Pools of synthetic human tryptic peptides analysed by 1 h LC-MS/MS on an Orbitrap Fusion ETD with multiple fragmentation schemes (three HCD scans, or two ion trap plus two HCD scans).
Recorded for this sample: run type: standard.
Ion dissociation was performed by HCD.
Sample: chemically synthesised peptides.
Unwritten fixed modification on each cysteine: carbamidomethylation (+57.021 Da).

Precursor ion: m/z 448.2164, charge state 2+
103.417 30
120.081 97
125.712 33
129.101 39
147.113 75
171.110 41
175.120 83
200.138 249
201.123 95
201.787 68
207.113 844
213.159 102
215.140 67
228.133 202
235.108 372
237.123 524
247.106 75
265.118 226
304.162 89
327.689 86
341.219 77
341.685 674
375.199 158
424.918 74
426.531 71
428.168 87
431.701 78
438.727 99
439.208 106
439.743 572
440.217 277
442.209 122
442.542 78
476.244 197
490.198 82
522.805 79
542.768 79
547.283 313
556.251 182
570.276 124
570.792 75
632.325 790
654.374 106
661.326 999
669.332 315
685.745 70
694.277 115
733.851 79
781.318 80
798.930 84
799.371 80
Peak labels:
175.120: y1+ +R
304.162: y2+ +E
375.199: y3+ +A
476.244: y4+ +T
547.283: y5+ +A
661.326: y6+ +N
235.108: b2+ +SF
207.113: a2+
439.208: precursor-H2O++
120.081: immonium F
Hits:
#1 SFNATAER (prob. 0.99)
Modified residues: none
Elemental formula: C37H58N12O14
Precursor mass error: -1.4 ppm
Share of listed intensity explained: 34%
Bond coverage: 6 of 7
Measured neutral mass: 894.418 Da